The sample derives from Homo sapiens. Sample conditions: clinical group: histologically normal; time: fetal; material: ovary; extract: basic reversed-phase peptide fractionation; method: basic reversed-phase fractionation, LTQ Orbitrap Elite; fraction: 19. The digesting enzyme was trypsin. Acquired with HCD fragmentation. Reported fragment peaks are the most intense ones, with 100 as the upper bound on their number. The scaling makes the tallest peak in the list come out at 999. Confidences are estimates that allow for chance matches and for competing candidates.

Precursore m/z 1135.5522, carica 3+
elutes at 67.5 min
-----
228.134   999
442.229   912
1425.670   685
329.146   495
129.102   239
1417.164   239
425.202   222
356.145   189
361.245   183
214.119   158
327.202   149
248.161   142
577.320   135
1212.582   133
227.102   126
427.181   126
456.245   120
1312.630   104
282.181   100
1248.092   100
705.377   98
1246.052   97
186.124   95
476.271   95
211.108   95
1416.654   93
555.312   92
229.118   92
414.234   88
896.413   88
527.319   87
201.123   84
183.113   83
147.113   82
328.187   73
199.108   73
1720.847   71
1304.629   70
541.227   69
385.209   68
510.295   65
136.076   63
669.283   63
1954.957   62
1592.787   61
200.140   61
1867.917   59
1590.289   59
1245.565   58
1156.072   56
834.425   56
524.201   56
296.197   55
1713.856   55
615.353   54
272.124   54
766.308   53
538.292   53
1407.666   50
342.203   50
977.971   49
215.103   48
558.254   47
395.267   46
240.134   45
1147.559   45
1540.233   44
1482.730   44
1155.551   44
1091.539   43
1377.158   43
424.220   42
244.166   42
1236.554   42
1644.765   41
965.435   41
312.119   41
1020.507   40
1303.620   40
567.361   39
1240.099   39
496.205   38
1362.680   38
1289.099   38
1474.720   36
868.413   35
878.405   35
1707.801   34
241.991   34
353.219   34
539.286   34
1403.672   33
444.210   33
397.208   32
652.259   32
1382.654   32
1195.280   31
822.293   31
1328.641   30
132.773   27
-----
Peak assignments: 129.102 y1-H2O+; 147.113 y1+; 183.113 LS-H2O internal; 186.124 NV-CO internal; 199.108 PE-CO internal; 200.140 a2+; 201.123 LS internal; 211.108 b2-NH3+; 214.119 NV internal; 215.103 VD internal; 227.102 PE internal; 228.134 b2+; 229.118 DI internal; 248.161 y2+; 327.202 b3+; 328.187 VDI internal; 329.146 NVD internal; 356.145 PEE internal; 361.245 y3+; 414.234 a4+; 424.220 b4-H2O+; 425.202 b4-NH3+; 427.181 PEEA internal; 442.229 b4+; 476.271 y4+; 527.319 a5+; 538.292 b5-NH3+; 541.227 PEEAN internal; 555.312 b5+; 577.320 y5+; 669.283 PEEANQ internal; 705.377 y6+; 834.425 y7+; 977.971 y16++; 1020.507 y8+; 1091.539 y18++; 1155.551 y19++; 1212.582 y20++; 1248.092 y21++; 1303.620 y22-H2O++; 1312.630 y22++; 1362.680 y10+; 1377.158 y23++; 1416.654 y24-H2O++; 1417.164 y24-NH3++; 1425.670 y24++; 1474.720 y11-NH3+; 1592.787 y12+; 1720.847 y14+; 1867.917 y15+; 1954.957 y16+
Best candidate: INVDIPEEANQNLSFGATERWWEQTDLTK, probability 99%
PTMs: none; Elemental formula: C150H226N40O51; Error: +0.8 ppm; Protein's organism: Homo sapiens; Precursor neutral mass: 3403.635 Da